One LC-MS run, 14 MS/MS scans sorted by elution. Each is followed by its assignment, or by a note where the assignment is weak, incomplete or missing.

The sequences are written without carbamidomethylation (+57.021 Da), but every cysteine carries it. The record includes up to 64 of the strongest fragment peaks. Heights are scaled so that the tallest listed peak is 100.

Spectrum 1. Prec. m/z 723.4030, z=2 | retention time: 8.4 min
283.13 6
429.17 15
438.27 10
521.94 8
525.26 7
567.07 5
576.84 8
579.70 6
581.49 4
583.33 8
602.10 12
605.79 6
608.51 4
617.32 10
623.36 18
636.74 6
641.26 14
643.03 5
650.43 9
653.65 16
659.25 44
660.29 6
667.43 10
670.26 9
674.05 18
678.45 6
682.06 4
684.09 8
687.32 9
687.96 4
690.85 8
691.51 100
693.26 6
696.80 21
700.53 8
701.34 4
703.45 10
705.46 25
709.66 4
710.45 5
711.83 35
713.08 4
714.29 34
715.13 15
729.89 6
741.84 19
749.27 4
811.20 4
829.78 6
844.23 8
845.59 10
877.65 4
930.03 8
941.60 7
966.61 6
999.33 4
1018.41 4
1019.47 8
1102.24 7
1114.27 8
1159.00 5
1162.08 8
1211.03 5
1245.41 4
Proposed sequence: ISSNAEKVSTPGKK [near certain]
Modified residues: none; Formula: C61H108N18O22; Share of listed intensity explained: 15%
What each peak is: 429.17 y4 | 579.70 y11++ | 602.10 b6 | 617.32 y6 | 623.36 y12++ | 650.43 b13++ | 714.29 precursor-H2O++ | 999.33 b10-H2O

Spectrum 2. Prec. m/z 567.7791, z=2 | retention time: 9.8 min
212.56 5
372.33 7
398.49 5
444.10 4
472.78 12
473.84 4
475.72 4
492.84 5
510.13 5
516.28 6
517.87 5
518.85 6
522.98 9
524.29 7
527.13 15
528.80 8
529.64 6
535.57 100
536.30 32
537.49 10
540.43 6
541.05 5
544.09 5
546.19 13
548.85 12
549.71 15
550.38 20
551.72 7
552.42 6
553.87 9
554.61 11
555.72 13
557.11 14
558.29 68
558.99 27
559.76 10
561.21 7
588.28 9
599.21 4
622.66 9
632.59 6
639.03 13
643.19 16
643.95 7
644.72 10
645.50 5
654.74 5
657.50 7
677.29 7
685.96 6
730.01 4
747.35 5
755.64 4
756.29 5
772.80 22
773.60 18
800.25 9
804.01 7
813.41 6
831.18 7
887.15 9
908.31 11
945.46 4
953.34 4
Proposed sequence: not identified

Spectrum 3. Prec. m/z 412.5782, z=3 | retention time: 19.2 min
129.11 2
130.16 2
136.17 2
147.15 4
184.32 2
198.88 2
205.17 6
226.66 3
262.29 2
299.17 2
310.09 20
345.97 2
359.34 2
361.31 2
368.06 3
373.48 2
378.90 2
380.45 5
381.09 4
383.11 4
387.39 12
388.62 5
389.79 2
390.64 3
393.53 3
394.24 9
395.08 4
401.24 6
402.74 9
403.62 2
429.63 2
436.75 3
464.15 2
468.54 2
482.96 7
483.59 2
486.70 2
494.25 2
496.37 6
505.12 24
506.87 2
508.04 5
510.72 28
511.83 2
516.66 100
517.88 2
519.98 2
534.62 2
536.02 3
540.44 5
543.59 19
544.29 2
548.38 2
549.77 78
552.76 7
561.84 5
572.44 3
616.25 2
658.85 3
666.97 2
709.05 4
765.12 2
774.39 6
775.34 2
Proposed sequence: no confident match

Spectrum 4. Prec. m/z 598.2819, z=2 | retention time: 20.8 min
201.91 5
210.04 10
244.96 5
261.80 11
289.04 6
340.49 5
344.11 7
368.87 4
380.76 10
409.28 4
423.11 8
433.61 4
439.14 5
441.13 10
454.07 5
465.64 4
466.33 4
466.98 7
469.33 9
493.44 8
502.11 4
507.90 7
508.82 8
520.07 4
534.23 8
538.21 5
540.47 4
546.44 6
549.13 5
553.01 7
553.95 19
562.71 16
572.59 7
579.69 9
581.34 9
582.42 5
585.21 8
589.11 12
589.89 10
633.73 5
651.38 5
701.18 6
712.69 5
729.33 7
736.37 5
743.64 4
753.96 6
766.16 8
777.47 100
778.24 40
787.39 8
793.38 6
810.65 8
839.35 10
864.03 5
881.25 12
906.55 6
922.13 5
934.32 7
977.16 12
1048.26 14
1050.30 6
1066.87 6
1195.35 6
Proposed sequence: unidentified

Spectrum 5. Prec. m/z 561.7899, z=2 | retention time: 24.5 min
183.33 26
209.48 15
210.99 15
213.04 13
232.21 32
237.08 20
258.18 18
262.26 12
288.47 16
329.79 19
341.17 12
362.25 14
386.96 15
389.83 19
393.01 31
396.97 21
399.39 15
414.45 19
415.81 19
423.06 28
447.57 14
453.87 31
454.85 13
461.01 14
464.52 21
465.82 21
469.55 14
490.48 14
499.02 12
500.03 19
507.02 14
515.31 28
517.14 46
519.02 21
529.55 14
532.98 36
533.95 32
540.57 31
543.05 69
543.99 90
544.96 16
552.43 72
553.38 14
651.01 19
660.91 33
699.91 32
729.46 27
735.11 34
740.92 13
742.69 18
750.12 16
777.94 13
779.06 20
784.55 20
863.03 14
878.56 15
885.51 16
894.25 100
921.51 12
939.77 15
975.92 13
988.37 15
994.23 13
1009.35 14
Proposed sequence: LDDQVEYLK [very likely]
Modified residues: none; Formula: C50H79N11O18; Share of listed intensity explained: 22%
What each peak is: 210.99 b2-H2O | 423.06 y3 | 447.57 y7++ | 552.43 precursor-H2O++ | 651.01 y5 | 699.91 b6 | 779.06 y6 | 863.03 b7 | 894.25 y7 | 1009.35 y8

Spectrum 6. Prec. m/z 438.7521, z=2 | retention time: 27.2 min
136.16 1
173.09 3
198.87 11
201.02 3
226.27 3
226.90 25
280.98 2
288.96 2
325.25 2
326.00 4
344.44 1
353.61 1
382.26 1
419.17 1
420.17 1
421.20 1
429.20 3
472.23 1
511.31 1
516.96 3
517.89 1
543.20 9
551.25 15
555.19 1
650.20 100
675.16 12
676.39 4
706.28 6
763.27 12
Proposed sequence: ILVDNFR [likely]
What each peak is: 198.87 a2 | 226.90 b2 | 326.00 b3 | 551.25 y4 | 650.20 y5 | 763.27 y6

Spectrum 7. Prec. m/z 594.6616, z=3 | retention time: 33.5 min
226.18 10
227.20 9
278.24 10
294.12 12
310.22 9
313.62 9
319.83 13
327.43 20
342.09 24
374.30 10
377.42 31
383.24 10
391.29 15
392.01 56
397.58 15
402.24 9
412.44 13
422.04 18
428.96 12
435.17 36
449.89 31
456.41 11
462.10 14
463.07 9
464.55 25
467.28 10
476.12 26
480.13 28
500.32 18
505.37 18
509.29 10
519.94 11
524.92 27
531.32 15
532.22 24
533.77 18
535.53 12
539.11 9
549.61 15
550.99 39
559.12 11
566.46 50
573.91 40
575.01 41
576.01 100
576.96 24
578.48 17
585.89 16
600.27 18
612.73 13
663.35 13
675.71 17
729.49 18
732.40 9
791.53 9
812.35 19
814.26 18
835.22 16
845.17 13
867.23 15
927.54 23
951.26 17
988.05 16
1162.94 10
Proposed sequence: no confident match

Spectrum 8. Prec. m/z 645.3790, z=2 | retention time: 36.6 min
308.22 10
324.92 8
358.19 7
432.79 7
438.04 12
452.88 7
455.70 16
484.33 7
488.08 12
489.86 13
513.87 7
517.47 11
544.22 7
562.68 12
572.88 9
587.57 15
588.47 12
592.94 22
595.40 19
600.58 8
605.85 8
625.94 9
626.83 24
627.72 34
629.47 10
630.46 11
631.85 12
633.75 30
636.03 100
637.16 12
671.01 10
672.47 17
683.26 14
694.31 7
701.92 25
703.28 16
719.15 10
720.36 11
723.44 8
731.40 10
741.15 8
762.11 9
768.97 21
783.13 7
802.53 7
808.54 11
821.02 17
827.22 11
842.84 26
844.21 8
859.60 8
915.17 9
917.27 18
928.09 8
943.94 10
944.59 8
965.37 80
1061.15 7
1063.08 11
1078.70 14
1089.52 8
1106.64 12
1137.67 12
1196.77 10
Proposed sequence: NPIYATSIGLIK [very likely]
Modified residues: none; Formula: C60H100N14O17; Share of listed intensity explained: 28%
What each peak is: 324.92 b3 | 488.08 b4 | 630.46 y6 | 636.03 precursor-H2O++ | 731.40 y7 | 802.53 y8 | 917.27 b9 | 965.37 y9 | 1078.70 y10

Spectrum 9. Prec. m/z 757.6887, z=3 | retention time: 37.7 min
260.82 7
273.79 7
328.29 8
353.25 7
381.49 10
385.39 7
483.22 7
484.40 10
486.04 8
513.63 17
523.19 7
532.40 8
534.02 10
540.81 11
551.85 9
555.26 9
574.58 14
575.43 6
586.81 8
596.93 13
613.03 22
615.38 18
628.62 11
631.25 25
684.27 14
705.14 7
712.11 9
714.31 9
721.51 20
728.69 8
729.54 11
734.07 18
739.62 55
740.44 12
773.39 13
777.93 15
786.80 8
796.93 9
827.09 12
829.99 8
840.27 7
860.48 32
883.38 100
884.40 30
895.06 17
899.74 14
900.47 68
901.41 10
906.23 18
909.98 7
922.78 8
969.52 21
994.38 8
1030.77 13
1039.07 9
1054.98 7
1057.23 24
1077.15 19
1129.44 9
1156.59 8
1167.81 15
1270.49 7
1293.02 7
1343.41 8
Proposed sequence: no peptide assigned

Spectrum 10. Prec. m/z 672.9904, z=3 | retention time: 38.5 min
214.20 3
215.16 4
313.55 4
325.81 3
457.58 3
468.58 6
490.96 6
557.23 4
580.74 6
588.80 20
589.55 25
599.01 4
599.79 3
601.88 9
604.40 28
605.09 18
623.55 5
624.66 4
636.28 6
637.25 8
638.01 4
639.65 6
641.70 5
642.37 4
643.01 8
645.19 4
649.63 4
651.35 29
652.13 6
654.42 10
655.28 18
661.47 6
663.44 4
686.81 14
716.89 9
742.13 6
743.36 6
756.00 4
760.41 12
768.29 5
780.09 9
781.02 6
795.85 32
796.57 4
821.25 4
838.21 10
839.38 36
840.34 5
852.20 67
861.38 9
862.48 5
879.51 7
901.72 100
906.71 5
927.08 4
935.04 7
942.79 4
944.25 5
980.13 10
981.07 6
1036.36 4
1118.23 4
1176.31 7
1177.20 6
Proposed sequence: DVVLAMDAASSEFYNKEK [very likely]
Modified residues: none; Formula: C88H137N21O31S; Share of listed intensity explained: 34%
What each peak is: 215.16 b2 | 601.88 y10++ or y16+++ | 637.25 y11++ | 663.44 y5-H2O | 760.41 y13++ | 795.85 y14++ | 852.20 y15++ | 901.72 y16++

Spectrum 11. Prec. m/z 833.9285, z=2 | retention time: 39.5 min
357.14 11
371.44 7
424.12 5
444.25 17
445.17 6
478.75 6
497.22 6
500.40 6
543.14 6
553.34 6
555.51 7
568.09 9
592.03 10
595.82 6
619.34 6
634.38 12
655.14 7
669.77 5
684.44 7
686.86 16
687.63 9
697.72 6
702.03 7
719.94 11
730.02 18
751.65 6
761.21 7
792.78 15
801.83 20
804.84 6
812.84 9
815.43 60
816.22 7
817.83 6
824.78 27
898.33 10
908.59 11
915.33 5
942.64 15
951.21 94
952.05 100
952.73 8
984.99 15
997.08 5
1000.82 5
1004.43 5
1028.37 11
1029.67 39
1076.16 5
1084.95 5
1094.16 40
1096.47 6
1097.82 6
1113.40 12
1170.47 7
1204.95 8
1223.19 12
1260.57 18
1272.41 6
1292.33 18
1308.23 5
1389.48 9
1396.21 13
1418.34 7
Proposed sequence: M[+15.9949]TSAM[+15.9949]QSLDLLSPLK [very likely]
Modified residues: oxidation on M1 and oxidation on M5; Formula: C70H123N17O25S2; Share of listed intensity explained: 17%
What each peak is: 357.14 y3 | 444.25 y4 | 445.17 y4 iso1 | 824.78 precursor-H2O++ | 898.33 y8 | 997.08 b9 | 1096.47 y10-NH3 | 1113.40 y10 | 1223.19 b11 | 1260.57 y11 | 1292.33 b12-H2O | 1389.48 b13-H2O

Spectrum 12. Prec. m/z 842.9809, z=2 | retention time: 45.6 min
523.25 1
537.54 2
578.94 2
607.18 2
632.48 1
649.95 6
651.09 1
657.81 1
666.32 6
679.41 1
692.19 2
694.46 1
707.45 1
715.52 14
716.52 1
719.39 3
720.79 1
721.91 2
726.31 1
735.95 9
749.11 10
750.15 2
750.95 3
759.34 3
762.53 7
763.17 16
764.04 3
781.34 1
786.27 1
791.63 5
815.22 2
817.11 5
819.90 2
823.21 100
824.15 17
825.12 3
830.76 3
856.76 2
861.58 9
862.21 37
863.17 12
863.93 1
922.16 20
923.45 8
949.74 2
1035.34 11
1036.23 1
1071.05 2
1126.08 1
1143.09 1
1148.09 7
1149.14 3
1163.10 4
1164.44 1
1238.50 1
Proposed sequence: ALAPALLLVPGM[+15.9949]SLM[+15.9949]R [very likely]
Modified residues: oxidation on M12 and oxidation on M15; Formula: C75H133N19O20S2; Share of listed intensity explained: 64%
What each peak is: 715.52 y13++ | 750.95 y14++ | 763.17 b8 | 764.04 b8 iso1 | 823.21 y7 | 824.15 y7 iso1 | 862.21 b9 | 863.17 b9 iso1 | 922.16 y8 | 1035.34 y9 | 1036.23 y9 iso1

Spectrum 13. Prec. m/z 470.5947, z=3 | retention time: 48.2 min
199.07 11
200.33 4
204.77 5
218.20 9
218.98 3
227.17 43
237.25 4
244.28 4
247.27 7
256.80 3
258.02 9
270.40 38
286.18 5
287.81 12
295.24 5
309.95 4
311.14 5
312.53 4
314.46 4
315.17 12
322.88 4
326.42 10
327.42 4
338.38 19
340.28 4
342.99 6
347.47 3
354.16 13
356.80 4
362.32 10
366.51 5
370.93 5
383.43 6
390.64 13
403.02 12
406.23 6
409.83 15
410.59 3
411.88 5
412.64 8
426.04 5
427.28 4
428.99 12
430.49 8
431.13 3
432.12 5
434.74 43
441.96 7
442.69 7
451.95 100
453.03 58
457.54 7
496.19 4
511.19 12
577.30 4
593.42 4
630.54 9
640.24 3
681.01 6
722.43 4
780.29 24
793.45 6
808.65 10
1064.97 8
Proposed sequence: no reliable match

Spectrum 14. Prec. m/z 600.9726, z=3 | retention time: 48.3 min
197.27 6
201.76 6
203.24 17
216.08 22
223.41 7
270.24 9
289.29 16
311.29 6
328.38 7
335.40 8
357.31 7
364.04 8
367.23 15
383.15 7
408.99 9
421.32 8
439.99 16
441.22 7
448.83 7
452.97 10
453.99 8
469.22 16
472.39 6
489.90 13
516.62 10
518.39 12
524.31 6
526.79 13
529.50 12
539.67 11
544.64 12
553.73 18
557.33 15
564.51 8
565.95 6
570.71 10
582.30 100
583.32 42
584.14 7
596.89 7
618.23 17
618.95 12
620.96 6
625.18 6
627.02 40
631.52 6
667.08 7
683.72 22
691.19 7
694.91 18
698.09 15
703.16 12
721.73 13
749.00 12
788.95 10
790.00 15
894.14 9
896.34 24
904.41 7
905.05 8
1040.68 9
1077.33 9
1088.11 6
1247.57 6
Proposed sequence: MLGDFMPIYDATVVTK [very likely]
Modified residues: none; Formula: C82H129N17O24S2; Share of listed intensity explained: 13%
What each peak is: 367.23 y7++ | 448.83 y8++ | 452.97 b8++ | 553.73 y10++ | 618.23 y6 | 618.95 b11-H2O++ or y11++ | 667.08 a6 | 896.34 y8

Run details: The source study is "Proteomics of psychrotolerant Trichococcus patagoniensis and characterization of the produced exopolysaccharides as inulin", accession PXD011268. Material from Trichococcus patagoniensis was analysed. The study examines cold adaptation in the psychrotolerant bacterium Trichococcus patagoniensis, which grows best at 30 °C but can grow below 0 °C and produces exopolysaccharide in the cold. Proteomes of cells grown at 0 °C and 30 °C were compared in quadruplicate cultures. Each sample was split into 4 gel slices, and the exopolysaccharide was characterised. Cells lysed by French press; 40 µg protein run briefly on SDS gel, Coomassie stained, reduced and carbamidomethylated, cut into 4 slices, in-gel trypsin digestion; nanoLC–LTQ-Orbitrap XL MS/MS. Sample conditions: strain: DSM 18806T; material: cells; treatment: growth at 30 °C; extract: French press lysate, in-gel tryptic digest; fraction: gel slice b. Protease for the digest: trypsin. Precursor fragmentation: CID. Expect fragment mass errors of up to 0.5 m/z.